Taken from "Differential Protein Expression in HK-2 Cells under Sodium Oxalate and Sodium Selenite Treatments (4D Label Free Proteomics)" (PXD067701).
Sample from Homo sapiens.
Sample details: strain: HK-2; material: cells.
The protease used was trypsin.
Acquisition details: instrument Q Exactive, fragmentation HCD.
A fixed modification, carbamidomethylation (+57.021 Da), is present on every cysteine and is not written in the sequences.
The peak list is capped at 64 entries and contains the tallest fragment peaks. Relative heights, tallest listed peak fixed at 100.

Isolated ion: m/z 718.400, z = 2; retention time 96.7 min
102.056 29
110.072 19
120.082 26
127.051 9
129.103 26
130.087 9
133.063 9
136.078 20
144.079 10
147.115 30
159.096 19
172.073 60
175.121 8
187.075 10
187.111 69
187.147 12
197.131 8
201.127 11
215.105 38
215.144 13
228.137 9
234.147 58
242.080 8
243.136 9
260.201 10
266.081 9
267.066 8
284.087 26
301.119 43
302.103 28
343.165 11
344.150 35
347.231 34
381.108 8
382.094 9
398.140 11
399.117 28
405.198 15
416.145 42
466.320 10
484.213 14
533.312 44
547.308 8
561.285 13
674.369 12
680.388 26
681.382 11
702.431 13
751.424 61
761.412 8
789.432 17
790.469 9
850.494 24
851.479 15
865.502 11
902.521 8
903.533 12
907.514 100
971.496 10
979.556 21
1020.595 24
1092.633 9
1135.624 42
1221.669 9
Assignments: {"187.11": "a2", "215.11": "b2", "344.15": "b3", "147.12": "y1", "102.06": "imm. E", "129.10": "y1-18", "979.56": "y8", "136.08": "imm. Y", "702.43": "y6", "865.50": "y7", "260.20": "y2", "1092.63": "y9", "130.09": "y1-17", "1221.67": "y10"}
Top hit: DVEINYSLIEIK
Posterior probability: 99%
Next best: none close
PTMs: none
Elemental formula: C65H106N14O22
Calculated mass: 1434.7606 Da
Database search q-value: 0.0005
Termini: one end was not made by the enzyme